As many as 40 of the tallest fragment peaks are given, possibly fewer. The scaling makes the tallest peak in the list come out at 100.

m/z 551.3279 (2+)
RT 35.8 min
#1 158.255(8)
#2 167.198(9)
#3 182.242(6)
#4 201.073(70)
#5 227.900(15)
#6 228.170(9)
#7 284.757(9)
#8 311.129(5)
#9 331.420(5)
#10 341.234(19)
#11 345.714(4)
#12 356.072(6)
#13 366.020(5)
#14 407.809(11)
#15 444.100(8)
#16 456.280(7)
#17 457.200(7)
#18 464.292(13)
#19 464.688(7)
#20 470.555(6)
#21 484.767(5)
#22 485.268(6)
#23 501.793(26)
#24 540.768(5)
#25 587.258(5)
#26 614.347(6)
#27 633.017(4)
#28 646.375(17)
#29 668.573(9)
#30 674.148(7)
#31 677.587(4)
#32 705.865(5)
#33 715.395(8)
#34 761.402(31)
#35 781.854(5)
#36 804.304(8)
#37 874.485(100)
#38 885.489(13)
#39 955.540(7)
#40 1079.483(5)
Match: VKLDGSQ(deam)LIK (0.90)
Calculated monoisotopic mass: 1100.6441 Da
Share of listed intensity explained: 39%
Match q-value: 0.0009
Stretches of unproven order: G5-I9
Labelled peaks: {"874.485": "y8", "761.402": "y7", "501.793": "y9++", "646.375": "y6", "228.170": "b2", "456.280": "b4", "955.540": "b9"}

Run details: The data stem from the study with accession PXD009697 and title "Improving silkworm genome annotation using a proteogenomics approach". The sample originates from Bombyx mori. The protein sample was treated with trypsin for digestion. Spectra from LTQ Orbitrap.